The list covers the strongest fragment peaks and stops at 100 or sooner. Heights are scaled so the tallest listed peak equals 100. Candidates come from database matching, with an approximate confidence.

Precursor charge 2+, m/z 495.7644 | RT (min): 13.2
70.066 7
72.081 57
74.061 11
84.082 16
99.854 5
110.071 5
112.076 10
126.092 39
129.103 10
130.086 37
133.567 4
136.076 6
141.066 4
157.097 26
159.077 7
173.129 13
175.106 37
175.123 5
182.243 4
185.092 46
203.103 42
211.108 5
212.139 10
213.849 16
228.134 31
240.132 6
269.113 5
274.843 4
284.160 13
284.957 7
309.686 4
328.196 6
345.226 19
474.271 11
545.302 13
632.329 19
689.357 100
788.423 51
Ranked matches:
- TTVGSAEK(ac)R: secure
PTMs: acetylation on K8 | Formula: C40H71N13O16 | Calculated mass: 989.5142 Da | Precursor mass error: +0.1 ppm | Matched intensity: 72% | Bond coverage: 6 of 8 | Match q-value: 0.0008 | From protein: Fatty acid synthase (FASN, P49327) | Position in protein: 1697-1705 | Taxon: Homo sapiens | Precursor neutral mass: 989.514 Da | Specificity: one end was not made by the enzyme
Peak annotations:
72.081: immonium V
74.061: a1
126.092: immonium K(ac)-NH3
129.103: VG-CO internal
141.066: SA-H2O internal
157.097: VG internal
159.077: SA internal
175.106: a2
185.092: b2-H2O
203.103: b2
284.160: b3-H2O
328.196: y2-NH3
345.226: y2
474.271: y3
545.302: y4
632.329: y5
689.357: y6
788.423: y7

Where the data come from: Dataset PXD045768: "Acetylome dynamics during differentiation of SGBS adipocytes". Sample source (organism): Homo sapiens. Sample details: strain: SGBS; material: differentiating adipocytes (cells); treatment: adipogenic differentiation; extract: acetyl-lysine immunoaffinity enriched peptides. Proteins were proteolysed with trypsin. Measured on Q Exactive HF.